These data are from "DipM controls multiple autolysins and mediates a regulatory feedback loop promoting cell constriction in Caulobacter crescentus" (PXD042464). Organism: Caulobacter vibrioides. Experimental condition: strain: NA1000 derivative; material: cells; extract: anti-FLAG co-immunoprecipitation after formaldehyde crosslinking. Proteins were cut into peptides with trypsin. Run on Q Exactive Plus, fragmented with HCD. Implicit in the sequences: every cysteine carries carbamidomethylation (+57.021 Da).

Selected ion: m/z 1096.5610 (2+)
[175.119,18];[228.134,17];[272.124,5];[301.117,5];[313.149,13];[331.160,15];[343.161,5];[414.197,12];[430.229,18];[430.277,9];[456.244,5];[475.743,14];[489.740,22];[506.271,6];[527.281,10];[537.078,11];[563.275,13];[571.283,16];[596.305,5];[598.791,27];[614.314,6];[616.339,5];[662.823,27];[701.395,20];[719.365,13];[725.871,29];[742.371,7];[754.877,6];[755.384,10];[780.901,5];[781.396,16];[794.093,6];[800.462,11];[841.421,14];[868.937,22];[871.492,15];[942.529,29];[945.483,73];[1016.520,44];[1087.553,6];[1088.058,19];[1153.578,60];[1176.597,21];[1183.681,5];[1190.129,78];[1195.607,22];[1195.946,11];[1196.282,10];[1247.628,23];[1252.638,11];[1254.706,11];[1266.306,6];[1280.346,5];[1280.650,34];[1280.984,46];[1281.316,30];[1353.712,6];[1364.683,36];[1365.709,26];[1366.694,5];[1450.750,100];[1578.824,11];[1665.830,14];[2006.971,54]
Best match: GGLIDASQPTVHAPTMGEALAR (prob. 0.99)
Modified residues: none
Molecular formula: C93H154N28O31S
Calculated mass: 2191.1056 Da
Mass error: +0.9 ppm
Bonds covered: 12 of 21
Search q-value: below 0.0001
Organism: Caulobacter vibrioides
Residues whose order the peaks leave open: G1-L3, I4-D5, P9-T10, P14-M16, G17-E18, A19-A21
Marked peaks:
y1 175.12
y4 430.28
y6 616.34
y9 945.48
y10 1016.52
y11 1153.58
y12 1252.64
y14 1450.75
y14^2+ 725.87
y15 1578.82
y16 1665.83
y17^2+ 868.94
b3 228.13
b5 456.24
b6 527.28
b7 614.31
b8 742.37
b12 1176.60
b13 1247.63
y15-H2O^2+ 780.90
y15-NH3^2+ 781.40
b7-H2O 596.31
prec-H2O^2+ 1087.55
prec-NH3^2+ 1088.06
int(SQP) 313.15
int(SQPT) 414.20
int(PTVHA) 506.27